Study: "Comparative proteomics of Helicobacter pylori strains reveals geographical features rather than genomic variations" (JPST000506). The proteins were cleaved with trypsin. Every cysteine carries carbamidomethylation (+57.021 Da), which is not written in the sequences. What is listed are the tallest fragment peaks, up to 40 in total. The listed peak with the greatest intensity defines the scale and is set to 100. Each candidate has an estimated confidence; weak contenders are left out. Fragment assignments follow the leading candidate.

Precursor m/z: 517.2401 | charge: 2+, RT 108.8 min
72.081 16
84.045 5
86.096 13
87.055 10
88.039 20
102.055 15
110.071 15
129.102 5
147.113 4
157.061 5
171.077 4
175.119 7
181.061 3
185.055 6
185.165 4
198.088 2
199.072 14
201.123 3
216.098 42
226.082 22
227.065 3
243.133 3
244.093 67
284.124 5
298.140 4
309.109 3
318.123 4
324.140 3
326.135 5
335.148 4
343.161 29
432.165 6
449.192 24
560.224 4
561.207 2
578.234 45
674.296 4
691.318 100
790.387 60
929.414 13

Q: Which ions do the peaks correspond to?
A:
691.318,y5
244.093,b2
790.387,y6
578.234,y4
216.098,a2
343.161,b3
449.192,y3
226.082,b2-H2O
72.081,V immonium
102.055,E immonium
86.096,L/I immonium
87.055,a1
175.119,y1
432.165,y3-NH3
84.045,E-H2O immonium
326.135,b3-NH3
560.224,y4-H2O
335.148,y2
318.123,y2-NH3
674.296,y5-NH3
243.133,internal LE
227.065,b2-NH3
561.207,y4-NH3

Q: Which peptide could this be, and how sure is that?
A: NEVLENCR
Probability: 99%
Also possible: none in contention

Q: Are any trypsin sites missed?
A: Missed sites: 0.

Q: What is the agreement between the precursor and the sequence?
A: Calc. m/z 517.2402, error -0.2 ppm.

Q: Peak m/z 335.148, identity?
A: mz=335.148; ion=y2; description=the last 2 residues (CR), charge 1+